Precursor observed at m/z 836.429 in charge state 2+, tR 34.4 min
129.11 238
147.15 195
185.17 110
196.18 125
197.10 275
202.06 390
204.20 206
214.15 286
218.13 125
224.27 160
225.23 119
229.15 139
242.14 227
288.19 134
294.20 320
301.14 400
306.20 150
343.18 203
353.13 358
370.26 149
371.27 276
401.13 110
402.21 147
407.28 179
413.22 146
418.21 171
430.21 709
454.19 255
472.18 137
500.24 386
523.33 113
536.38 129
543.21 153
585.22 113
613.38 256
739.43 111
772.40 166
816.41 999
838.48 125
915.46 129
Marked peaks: 147.15 (y1+) | 204.20 (y2+) | 816.41 (y8+) | 915.46 (y9+) | 772.40 (y15++) | 242.14 (b2+) | 370.26 (b3+) | 129.11 (y1-H2O+) | 353.13 (b3-NH3+) | 454.19 (b4-NH3+) | 739.43 (b7-H2O+) | 838.48 (b8-H2O+) | 214.15 (a2+)
Call: QLQTSAQVPSGEEIGK
Probability: 0.90
Modified residues: none; Elemental formula: C70H118N20O27; Theoretical neutral mass: 1670.8475 Da; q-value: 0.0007; Protein match: MyoD family inhibitor domain-containing protein (MDFIC, Q9P1T7); Position in protein: 80-95; Species: Homo sapiens

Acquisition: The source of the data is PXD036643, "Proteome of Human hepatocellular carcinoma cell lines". The biological material was derived from Homo sapiens. Recorded for this sample: run type: fraction series; strain: HCCLM3; material: cultured cells; health: hepatocellular carcinoma; medium: DMEM with 10% fetal bovine serum; extract: whole-cell lysate tryptic peptides, high-pH reversed-phase fractionated; fraction: 3. Digestion was done with trypsin. MS/MS on Q Exactive HF, fragmentation by HCD. Fragments were measured at unit resolution, so match them within 0.5 m/z.